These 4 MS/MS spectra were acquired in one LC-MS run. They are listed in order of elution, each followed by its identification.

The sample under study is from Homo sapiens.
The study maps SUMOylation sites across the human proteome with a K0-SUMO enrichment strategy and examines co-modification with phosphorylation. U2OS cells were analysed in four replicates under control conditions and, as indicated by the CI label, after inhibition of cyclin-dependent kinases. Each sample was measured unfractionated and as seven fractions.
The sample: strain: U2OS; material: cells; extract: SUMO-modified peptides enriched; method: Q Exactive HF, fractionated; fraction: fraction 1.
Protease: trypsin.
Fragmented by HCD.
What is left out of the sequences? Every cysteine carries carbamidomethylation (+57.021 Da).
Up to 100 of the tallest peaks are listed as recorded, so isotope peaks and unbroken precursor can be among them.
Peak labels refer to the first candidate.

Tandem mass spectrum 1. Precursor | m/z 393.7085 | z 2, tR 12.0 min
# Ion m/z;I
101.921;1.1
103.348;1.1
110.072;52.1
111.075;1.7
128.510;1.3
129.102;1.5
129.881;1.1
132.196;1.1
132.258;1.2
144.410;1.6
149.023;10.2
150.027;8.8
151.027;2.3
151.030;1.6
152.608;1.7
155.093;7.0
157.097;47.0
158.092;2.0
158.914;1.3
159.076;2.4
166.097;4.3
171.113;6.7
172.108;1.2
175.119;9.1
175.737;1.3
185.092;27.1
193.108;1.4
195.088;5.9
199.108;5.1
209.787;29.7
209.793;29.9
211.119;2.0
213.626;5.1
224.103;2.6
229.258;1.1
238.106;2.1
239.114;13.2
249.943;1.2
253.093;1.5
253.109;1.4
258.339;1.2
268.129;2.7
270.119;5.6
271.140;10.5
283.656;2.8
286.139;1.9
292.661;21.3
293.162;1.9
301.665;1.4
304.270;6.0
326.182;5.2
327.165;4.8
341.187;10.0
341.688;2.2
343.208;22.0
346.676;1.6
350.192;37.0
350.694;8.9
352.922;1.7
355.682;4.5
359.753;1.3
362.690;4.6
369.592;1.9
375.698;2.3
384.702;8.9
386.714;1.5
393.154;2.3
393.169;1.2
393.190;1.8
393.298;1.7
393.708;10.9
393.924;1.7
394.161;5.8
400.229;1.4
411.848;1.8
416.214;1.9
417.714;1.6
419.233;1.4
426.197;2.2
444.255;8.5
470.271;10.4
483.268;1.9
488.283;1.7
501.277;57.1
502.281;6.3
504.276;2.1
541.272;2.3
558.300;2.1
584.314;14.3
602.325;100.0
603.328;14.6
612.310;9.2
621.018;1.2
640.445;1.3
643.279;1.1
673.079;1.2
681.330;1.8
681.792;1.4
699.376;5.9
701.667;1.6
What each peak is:
175.119 → y1
343.208 → y3
444.255 → y4
501.277 → y5
602.325 → y6
301.665 → y6++
699.376 → y7
350.192 → y7++
185.092 → b2
286.139 → b3
158.092 → y1-NH3
326.182 → y3-NH3
213.626 → y4-H2O++
483.268 → y5-H2O
584.314 → y6-H2O
292.661 → y6-H2O++
341.187 → y7-H2O++
268.129 → b3-H2O
426.197 → b5-H2O
157.097 → a2
384.702 → precursor-H2O++
393.708 → precursor++
159.076 → int TG
171.113 → int PT-CO
199.108 → int PT
327.165 → int GTPA
293.162 → y6-H2O++ 13C
341.688 → y7-H2O++ 13C
350.694 → y7++ 13C
502.281 → y5 13C
603.328 → y6 13C
Peptide candidates:
  SPTGTPAR - near certain, 99%
Neutral mass: 785.402 Da

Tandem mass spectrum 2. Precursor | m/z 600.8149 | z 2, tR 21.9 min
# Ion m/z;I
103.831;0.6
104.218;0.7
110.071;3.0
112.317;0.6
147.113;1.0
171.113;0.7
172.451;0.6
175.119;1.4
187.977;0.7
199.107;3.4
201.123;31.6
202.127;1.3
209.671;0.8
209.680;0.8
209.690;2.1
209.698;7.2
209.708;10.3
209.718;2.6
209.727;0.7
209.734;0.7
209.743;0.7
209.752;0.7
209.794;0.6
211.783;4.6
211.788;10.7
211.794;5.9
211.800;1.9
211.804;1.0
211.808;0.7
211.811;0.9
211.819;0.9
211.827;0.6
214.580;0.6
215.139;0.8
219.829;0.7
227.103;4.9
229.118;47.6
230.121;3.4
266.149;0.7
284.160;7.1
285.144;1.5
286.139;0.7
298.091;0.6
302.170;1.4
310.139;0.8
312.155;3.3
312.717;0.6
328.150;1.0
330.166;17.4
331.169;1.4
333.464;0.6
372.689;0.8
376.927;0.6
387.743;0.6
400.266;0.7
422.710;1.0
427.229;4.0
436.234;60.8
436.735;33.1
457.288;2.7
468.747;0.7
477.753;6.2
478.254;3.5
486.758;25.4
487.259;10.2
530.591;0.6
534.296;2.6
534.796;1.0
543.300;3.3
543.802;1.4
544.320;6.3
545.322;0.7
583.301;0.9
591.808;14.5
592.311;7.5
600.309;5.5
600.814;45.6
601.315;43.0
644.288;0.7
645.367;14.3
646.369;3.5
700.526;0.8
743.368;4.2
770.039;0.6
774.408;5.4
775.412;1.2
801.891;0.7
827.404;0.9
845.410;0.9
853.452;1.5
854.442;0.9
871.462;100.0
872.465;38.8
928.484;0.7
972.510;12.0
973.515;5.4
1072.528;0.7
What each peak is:
147.113 → y1
400.266 → y3
457.288 → y4
544.320 → y5
645.367 → y6
774.408 → y7
871.462 → y8
436.234 → y8++
972.510 → y9
486.758 → y9++
543.300 → y10++
229.118 → b2
330.166 → b3
853.452 → y8-H2O
854.442 → y8-NH3
427.229 → y8-H2O++
477.753 → y9-H2O++
534.296 → y10-H2O++
312.155 → b3-H2O
201.123 → a2
302.170 → a3
591.808 → precursor-H2O++
600.814 → precursor++
171.113 → int TP-CO
199.107 → int TP
215.139 → int LT
227.103 → int PE
310.139 → int TPE-H2O
328.150 → int TPE
202.127 → a2 13C
230.121 → b2 13C
331.169 → b3 13C
436.735 → y8++ 13C
478.254 → y9-H2O++ 13C
487.259 → y9++ 13C
534.796 → y10-H2O++ 13C
543.802 → y10++ 13C
545.322 → y5 13C
592.311 → precursor-H2O++ 13C
601.315 → precursor++ 13C
646.369 → y6 13C
775.412 → y7 13C
872.465 → y8 13C
973.515 → y9 13C
Peptide candidates:
  DLTPETSGPRK - near certain, 99%
Neutral mass: 1199.615 Da

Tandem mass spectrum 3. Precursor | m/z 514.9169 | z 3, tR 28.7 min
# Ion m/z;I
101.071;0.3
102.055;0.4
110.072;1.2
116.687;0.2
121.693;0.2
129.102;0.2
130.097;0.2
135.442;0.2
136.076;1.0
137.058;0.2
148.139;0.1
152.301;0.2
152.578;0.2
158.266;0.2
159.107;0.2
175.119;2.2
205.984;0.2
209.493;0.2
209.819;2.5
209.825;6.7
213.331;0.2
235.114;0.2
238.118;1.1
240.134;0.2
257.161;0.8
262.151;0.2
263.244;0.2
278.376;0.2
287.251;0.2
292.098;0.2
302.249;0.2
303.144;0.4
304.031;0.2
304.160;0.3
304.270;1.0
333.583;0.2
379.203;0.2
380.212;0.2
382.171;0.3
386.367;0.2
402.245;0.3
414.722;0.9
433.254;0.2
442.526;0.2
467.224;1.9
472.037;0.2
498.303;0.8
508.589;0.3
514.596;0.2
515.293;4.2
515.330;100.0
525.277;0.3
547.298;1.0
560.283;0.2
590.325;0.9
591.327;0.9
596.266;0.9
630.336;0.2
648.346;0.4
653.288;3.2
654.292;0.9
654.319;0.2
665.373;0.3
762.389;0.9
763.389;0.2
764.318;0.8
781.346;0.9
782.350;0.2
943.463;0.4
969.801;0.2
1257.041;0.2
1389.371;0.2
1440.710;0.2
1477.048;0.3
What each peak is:
175.119 → y1
304.160 → y2
467.224 → y3
596.266 → y4
653.288 → y5
781.346 → y6
433.254 → b3
547.298 → b4
648.346 → b5
762.389 → b6
764.318 → y6-NH3
382.171 → y6-H2O++
303.144 → b2-NH3
630.336 → b5-H2O
101.071 → immonium Q
102.055 → immonium E
136.076 → immonium Y
654.292 → y5 13C
763.389 → b6 13C
782.350 → y6 13C
Peptide candidates:
  YRLNTNQGEYER - near certain, 99%
Neutral mass: 1541.729 Da

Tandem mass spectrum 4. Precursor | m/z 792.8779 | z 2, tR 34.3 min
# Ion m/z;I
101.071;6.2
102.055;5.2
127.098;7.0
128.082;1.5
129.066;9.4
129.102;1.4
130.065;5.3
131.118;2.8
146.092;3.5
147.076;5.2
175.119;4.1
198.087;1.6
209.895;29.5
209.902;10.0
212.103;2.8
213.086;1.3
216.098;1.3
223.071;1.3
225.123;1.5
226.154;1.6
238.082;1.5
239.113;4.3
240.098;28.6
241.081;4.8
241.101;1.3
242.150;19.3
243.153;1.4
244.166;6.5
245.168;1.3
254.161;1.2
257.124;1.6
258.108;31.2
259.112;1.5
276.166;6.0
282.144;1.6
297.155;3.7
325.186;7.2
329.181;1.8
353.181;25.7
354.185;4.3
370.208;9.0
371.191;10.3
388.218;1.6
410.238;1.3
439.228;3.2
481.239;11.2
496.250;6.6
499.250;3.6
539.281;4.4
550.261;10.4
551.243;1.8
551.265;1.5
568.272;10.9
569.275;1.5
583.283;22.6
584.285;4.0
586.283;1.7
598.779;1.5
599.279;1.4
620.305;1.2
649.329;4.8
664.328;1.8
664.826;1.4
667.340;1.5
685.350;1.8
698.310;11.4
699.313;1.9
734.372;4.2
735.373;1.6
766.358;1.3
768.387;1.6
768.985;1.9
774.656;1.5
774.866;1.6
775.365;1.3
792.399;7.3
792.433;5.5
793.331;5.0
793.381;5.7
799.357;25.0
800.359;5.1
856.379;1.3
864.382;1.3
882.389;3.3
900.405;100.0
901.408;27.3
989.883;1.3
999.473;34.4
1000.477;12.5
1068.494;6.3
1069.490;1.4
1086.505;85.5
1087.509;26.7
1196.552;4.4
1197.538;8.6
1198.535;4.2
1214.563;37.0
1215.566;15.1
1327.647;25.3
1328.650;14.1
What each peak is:
175.119 → y1
276.166 → y2
439.228 → y3
496.250 → y4
583.283 → y5
698.310 → y6
799.357 → y7
900.405 → y8
999.473 → y9
1086.505 → y10
1214.563 → y11
1327.647 → y12
664.328 → y12++
258.108 → b2
371.191 → b3
499.250 → b4
586.283 → b5
685.350 → b6
882.389 → y8-H2O
1068.494 → y10-H2O
1196.552 → y11-H2O
1197.538 → y11-NH3
598.779 → y11-H2O++
240.098 → b2-H2O
241.081 → b2-NH3
353.181 → b3-H2O
481.239 → b4-H2O
568.272 → b5-H2O
667.340 → b6-H2O
768.387 → b7-H2O
102.055 → a1
198.087 → int QS-H2O
216.098 → int QS
242.150 → int QL
329.181 → int LQS
370.208 → int QLQ
101.071 → immonium Q
241.101 → b2-H2O 13C
243.153 → int QL 13C
259.112 → b2 13C
354.185 → b3-H2O 13C
569.275 → b5-H2O 13C
584.285 → y5 13C
599.279 → y11-H2O++ 13C
664.826 → y12++ 13C
699.313 → y6 13C
800.359 → y7 13C
901.408 → y8 13C
1000.477 → y9 13C
1069.490 → y10-H2O 13C
1087.509 → y10 13C
1198.535 → y11-NH3 13C
1215.566 → y11 13C
1328.650 → y12 13C
Peptide candidates:
  EQLQSVTTN(deam)SGYTR - near certain, 99%
Neutral mass: 1583.741 Da